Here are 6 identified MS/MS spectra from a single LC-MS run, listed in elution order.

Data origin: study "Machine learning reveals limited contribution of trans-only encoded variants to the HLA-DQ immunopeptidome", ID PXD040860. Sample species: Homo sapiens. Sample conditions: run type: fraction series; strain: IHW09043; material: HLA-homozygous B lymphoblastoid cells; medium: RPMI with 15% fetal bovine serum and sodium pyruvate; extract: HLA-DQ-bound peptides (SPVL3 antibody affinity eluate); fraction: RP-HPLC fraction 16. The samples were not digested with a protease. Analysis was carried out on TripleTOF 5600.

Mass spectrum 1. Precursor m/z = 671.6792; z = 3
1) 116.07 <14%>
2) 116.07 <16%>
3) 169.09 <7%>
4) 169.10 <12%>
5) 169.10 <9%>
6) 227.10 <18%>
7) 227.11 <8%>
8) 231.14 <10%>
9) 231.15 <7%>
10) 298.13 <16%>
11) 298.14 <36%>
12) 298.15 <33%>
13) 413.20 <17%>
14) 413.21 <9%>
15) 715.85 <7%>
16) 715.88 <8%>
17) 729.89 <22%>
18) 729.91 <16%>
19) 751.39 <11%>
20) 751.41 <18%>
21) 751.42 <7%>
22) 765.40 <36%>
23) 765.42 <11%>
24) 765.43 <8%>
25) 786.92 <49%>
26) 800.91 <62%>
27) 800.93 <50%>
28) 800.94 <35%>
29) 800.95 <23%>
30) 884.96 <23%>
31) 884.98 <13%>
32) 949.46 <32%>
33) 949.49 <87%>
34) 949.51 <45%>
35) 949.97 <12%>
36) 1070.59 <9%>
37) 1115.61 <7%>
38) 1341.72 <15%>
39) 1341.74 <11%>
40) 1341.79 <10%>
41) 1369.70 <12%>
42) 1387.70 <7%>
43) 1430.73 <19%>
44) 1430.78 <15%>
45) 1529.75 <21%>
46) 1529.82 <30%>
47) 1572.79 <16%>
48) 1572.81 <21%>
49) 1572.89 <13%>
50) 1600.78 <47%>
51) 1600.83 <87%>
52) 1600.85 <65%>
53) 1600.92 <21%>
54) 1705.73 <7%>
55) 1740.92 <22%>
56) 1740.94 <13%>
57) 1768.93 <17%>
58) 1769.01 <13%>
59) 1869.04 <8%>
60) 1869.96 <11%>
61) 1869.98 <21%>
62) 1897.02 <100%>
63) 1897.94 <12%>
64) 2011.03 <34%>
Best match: GPPRPSRGPAAAQGSAAAPAEP, probability 0.90
Fragment annotation:
949.49  b21++
1600.83  b18
800.91  b18++
765.40  b17++
298.14  y3-H2O
1529.82  b17
884.96  b20++
1740.92  a20
729.89  b16++
1572.81  a18
227.10  y2-H2O
413.20  y4
1768.93  b20
116.07  y1
1369.70  b15-H2O
949.97  b21++ M+1
1897.94  b21
1869.96  a21
1115.61  b12
1387.70  b15

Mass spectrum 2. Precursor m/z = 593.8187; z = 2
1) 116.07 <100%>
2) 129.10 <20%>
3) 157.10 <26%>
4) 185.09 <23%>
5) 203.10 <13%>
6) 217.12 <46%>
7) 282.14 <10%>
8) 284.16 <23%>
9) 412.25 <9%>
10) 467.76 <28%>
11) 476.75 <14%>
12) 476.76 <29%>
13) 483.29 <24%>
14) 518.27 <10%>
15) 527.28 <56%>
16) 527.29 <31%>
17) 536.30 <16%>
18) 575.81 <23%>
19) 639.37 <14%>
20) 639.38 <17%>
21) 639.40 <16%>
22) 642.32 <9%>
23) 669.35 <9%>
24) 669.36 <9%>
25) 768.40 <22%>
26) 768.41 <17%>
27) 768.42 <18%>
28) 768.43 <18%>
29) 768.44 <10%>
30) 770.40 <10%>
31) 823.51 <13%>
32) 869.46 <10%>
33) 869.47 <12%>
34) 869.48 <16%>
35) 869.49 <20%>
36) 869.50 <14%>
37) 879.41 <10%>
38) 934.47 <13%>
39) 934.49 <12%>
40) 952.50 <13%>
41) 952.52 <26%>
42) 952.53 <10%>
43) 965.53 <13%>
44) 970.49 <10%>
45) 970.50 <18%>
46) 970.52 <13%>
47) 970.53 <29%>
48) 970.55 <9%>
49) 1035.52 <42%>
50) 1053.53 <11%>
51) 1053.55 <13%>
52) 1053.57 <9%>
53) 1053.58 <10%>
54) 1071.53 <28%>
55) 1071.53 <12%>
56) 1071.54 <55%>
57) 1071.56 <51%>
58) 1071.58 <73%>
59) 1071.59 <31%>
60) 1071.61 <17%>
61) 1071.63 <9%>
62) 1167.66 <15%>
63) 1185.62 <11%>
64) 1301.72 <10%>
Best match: SPVKAGVETTTP, probability 0.99
Fragment annotation:
116.07  y1
527.28  b11-H2O++
1071.56  b11
217.12  y2
476.76  b10-H2O++
157.10  a2
952.52  b10-H2O
483.29  b5
185.09  b2
284.16  b3
768.42  b8
639.38  b7
869.48  b9
536.30  b11++
1053.55  b11-H2O
970.52  b10
412.25  b4

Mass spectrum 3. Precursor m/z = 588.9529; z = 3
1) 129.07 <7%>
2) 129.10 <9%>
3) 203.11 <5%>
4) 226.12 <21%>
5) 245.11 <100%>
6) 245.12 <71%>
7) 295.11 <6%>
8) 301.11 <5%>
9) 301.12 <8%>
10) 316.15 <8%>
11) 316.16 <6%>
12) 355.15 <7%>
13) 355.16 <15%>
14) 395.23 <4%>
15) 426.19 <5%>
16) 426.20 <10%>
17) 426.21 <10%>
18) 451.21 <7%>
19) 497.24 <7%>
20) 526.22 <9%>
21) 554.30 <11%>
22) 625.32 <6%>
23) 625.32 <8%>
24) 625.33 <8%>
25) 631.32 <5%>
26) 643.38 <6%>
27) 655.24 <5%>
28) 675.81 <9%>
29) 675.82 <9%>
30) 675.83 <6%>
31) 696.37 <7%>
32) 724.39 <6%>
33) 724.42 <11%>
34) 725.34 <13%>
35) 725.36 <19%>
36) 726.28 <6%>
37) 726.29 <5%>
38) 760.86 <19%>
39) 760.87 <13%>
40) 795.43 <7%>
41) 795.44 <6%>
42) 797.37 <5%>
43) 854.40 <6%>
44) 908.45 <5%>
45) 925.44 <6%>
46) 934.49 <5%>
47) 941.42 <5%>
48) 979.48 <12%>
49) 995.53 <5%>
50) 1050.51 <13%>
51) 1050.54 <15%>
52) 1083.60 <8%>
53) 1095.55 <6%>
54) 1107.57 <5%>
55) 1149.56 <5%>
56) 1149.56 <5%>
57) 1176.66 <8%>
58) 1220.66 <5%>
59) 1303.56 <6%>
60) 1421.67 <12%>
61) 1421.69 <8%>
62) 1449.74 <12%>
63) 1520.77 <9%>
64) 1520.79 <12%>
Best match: AGGDPQEAKPQEAAVAPE, probability 0.90
Fragment annotation:
245.12  y2
725.36  b15++
355.16  internal PQE
760.87  b16++
1449.74  b15
554.30  internal PQEAK
426.20  internal PQEA
526.22  b6
675.82  b14++
1520.77  b16
1421.69  a15
316.15  y3
497.24  internal PQEAA
129.07  b2
675.83  y13-NH3++
854.40  b9
726.29  b8
797.37  y8-NH3
301.11  b4
631.32  b13-H2O++

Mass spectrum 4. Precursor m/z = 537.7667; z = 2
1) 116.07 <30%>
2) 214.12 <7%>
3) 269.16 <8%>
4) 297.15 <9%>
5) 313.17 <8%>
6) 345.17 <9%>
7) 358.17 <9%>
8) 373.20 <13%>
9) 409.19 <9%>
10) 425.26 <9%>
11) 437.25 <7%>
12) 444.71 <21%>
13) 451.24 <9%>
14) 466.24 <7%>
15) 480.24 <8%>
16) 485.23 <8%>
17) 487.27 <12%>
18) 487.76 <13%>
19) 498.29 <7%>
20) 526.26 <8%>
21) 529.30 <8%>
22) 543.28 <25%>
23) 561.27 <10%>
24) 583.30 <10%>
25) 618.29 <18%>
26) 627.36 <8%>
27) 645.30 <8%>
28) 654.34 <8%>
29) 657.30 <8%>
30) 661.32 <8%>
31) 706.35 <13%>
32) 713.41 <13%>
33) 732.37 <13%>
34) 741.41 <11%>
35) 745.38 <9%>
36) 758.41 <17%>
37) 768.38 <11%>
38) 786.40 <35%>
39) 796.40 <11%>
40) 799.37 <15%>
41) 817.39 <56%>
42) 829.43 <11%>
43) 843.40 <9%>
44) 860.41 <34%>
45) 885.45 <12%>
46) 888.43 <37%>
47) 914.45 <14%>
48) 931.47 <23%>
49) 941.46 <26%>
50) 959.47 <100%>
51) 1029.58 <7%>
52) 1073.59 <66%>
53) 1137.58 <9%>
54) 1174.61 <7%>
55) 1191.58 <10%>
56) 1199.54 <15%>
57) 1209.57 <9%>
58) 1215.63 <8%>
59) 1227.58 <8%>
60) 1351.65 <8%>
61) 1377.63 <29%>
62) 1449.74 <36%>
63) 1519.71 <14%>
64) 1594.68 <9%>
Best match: YPAGATGAQAAP, probability 0.85
Fragment annotation:
959.47  b11
817.39  b9
888.43  b10
116.07  y1
941.46  b11-H2O
931.47  a11
618.29  b7
799.37  b9-H2O
796.40  y10-H2O
561.27  b6
358.17  internal TGAQ
297.15  internal PAGA

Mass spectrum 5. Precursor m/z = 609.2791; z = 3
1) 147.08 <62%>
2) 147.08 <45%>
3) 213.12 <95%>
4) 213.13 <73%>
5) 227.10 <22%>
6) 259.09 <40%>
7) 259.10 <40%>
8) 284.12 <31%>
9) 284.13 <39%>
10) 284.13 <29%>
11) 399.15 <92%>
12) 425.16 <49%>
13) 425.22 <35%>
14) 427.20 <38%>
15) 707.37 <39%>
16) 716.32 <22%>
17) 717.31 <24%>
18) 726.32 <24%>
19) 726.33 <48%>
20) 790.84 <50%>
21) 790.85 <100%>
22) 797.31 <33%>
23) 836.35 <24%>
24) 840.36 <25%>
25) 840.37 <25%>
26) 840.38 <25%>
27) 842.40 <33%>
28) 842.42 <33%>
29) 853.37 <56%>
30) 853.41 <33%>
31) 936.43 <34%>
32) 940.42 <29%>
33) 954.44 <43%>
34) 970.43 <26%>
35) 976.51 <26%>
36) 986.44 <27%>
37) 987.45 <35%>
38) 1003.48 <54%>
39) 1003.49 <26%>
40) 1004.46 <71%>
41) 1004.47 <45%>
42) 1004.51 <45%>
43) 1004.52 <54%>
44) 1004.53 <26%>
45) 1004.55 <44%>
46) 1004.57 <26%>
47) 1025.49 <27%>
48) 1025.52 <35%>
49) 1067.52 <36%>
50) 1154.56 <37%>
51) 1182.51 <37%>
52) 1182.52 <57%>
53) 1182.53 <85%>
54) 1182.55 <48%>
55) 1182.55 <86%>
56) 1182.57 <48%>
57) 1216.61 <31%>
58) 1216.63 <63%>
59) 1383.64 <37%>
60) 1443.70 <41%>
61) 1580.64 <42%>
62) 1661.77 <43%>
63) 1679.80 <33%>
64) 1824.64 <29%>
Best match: DPADPENPRSGDTVEVQ, probability 0.90
Fragment annotation:
399.15  b4
147.08  y1
790.84  b15++
726.33  b14++
1661.77  b16-H2O
1580.64  b15
284.13  b3
1679.80  b16
840.38  b16++
836.35  b8
717.31  b14-H2O++

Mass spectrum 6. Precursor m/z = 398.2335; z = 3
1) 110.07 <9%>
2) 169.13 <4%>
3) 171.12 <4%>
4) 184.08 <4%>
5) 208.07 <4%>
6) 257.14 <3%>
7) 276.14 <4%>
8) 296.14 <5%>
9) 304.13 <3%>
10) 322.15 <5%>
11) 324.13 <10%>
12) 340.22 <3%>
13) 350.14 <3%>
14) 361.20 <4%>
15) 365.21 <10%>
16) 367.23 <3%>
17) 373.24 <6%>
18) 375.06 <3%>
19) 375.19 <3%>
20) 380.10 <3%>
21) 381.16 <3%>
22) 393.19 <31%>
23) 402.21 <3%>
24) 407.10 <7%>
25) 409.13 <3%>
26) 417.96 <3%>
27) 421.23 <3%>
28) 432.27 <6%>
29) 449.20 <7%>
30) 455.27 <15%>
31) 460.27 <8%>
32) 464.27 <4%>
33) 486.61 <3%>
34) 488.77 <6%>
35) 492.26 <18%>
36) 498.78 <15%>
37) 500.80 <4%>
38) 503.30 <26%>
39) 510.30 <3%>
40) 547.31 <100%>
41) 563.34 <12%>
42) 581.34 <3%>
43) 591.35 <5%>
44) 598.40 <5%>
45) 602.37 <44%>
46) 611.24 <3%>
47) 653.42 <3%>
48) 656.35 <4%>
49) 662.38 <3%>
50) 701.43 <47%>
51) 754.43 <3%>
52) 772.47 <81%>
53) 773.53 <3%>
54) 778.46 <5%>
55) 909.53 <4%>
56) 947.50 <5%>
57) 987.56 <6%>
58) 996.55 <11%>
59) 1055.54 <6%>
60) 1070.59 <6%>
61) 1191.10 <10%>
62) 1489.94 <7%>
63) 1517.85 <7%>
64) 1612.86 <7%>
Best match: VPSHAVVARTVG, probability 0.99
Fragment annotation:
547.31  y11++
772.47  y8
701.43  y7
602.37  y6
393.19  internal PSHA
503.30  y5
492.26  b5
498.78  y10++
455.27  y9++
563.34  a6
996.55  y10
365.21  y11+++
110.07  H immonium
432.27  y4
322.15  internal PSH
296.14  internal SHA
591.35  b6
500.80  b10-H2O++
276.14  y3
171.12  internal AV
909.53  y9
754.43  y8-H2O
421.23  b4